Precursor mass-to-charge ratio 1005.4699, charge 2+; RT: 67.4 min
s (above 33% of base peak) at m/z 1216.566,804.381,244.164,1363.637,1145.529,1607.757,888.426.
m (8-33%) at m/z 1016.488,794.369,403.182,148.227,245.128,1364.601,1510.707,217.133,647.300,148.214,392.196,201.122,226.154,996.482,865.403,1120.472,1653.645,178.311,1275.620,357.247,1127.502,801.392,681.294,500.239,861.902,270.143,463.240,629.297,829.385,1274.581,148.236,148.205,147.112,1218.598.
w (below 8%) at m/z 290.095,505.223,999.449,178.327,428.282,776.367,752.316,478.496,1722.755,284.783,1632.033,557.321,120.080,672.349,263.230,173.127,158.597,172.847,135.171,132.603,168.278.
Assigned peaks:
m/z 147.11: y1 +K
m/z 244.16: y2 +P
m/z 357.25: y3 +L
m/z 428.28: y4 +A
m/z 557.32: y5 +E
m/z 672.35: y6 +D
m/z 801.39: y7 +E
m/z 888.43: y8 +S
m/z 1016.49: y9 +Q
m/z 1145.53: y10 +E
m/z 1216.57: y11 +A
m/z 1363.64: y12 +F
m/z 1510.71: y13 +F
m/z 1607.76: y14 +P
m/z 804.38: y14++
m/z 1722.76: y15 +D
m/z 861.90: y15++
m/z 201.12: b2 +LS
m/z 403.18: b4 +SD
m/z 500.24: b5 +P
m/z 647.30: b6 +F
m/z 794.37: b7 +F
m/z 865.40: b8 +A
m/z 226.15: y2-H2O
m/z 999.45: y9-NH3
m/z 1127.50: y10-H2O
m/z 270.14: b3-H2O
m/z 629.30: b6-H2O
m/z 776.37: b7-H2O
m/z 173.13: a2
m/z 996.48: prec-H2O++
m/z 217.13: PF-CO internal
m/z 245.13: PF internal
m/z 290.10: SSD internal
m/z 392.20: PFF internal
m/z 120.08: imm F
Leading candidate: LSSDPFFAEQSEDEALPK (confidence 99%)
PTMs: none
Intensity explained: 78%
Bonds covered: 16 of 17
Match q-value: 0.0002
Order not shown by the fragments: L1-S2

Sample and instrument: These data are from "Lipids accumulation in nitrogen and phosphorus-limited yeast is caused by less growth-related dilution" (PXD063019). The study's record names Yarrowia lipolytica and Rhodotorula toruloides. Conditions of this sample: strain: IFO0880; material: cells; method: label-free data-dependent acquisition, Orbitrap Fusion Lumos. The digestion used trypsin. The data were collected using HCD fragmentation.